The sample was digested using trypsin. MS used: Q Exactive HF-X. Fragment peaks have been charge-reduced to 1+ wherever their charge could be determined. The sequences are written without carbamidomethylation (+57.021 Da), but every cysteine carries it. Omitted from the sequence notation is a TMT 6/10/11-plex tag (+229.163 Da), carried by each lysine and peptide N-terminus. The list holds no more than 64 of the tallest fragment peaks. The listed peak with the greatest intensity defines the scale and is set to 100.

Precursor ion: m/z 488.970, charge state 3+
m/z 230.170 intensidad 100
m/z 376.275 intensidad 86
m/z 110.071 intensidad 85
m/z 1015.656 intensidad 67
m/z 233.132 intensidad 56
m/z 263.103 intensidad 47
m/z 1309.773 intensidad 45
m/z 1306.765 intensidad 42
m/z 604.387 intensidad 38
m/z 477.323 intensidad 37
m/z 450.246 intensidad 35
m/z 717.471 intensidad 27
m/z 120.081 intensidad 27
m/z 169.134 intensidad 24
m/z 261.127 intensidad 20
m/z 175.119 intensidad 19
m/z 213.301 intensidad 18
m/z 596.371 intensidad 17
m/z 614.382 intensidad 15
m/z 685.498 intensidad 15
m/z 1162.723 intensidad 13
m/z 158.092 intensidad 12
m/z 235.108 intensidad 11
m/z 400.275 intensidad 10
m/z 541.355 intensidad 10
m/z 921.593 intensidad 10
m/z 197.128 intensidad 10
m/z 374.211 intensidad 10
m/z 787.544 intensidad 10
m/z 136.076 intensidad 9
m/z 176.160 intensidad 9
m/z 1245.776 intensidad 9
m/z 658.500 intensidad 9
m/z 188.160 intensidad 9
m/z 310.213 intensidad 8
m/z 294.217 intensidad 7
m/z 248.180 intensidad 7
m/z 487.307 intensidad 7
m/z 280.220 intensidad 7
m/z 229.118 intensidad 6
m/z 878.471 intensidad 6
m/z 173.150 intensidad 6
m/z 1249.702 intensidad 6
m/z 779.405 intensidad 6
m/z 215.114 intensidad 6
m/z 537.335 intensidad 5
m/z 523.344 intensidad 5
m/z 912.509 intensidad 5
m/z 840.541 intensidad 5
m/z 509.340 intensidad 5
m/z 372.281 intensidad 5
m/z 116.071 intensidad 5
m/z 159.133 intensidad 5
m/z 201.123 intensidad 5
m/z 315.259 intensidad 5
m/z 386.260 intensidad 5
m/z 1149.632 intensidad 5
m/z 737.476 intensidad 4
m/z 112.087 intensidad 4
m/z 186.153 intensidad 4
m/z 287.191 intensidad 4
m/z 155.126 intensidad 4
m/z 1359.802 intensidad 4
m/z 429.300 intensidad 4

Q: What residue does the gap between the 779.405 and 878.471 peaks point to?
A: The gap is 99.066, which matches valine (V), residue mass 99.068.

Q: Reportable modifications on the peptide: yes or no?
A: None.

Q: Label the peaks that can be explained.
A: 175.119 = y1 +R, 450.246 = y4 +FAG, 779.405 = y7 +TID, 878.471 = y8 +V, 294.217 = b1^2 +K, 787.544 = b3 +VT, 1015.656 = b5 +ID, 1162.723 = b6 +F, 158.092 = y1-NH3, 215.114 = y2-NH3, 658.500 = a2, 112.087 = imm. R-NH3, 120.081 = imm. F, 230.170 = cleaved tag

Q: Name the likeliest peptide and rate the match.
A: KVTIDFAGR
Reliability: 0.99

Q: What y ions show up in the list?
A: y1, y4, y7 and y8.

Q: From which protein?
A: Activating signal cointegrator 1 (TRIP4, Q15650), residues 325 to 333.

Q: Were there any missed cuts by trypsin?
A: The enzyme failed to cut after K1, giving a count of 1.